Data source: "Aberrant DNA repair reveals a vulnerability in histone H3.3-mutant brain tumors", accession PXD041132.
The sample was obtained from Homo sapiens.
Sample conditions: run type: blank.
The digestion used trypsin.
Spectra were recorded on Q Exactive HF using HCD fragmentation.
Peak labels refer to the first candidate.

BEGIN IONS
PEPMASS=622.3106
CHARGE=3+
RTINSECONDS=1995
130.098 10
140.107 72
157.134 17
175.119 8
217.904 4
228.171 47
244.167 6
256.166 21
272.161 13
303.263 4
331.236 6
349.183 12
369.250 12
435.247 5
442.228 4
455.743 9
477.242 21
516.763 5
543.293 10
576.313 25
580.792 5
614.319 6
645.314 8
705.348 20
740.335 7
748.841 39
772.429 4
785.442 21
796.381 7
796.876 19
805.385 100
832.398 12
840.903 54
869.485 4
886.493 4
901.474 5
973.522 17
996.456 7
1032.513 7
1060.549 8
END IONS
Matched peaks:
175.119: y1
244.167: a2
272.161: b2
349.183: y3
477.242: y4
516.763: b8++
576.313: y5
580.792: b9++
645.314: b10++
705.348: y6
1032.513: b8
Best hit: K(lac)ALSRQEM(ox)QEVQSSR
How sure: 0.75